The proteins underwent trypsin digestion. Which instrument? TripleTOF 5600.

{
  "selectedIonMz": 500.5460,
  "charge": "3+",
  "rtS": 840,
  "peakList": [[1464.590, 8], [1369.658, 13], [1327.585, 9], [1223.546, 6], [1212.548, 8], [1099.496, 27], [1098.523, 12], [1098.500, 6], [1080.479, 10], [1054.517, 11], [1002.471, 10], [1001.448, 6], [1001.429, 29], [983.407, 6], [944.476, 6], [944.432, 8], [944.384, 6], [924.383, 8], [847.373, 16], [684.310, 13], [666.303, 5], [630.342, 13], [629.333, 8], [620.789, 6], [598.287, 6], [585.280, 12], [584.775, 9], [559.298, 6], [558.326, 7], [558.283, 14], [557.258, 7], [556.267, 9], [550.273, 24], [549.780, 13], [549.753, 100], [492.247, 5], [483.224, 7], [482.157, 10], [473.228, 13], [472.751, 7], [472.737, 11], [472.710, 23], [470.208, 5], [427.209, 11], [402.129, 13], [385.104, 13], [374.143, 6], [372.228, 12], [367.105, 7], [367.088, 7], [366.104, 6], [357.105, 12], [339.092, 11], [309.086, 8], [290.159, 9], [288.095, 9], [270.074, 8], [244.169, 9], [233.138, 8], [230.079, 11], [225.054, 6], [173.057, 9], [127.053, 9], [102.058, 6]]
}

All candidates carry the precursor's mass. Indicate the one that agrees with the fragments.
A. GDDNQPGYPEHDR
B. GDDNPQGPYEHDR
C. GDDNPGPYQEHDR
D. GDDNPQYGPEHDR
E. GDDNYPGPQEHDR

GDDNPGPYQEHDR, choice C. Matched b and y ions per candidate: 9 for A, 10 for B, 13 for C, 10 for D and 10 for E.

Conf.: confident, 99%
Annotated peaks: 102.058 is imm(E); 173.057 is b2; 230.079 is int DN; 270.074 is b3-H2O; 385.104 is b4-NH3; 402.129 is b4; 427.209 is y3; 472.710 is y7++; 482.157 is b5-NH3; 549.753 is y9++; 666.303 is y5-H2O; 684.310 is y5; 847.373 is y6; 944.384 is b9; 944.432 is y7; 1001.448 is y8; 1080.479 is y9-H2O; 1098.500 is y9; 1212.548 is y10; 1327.585 is y11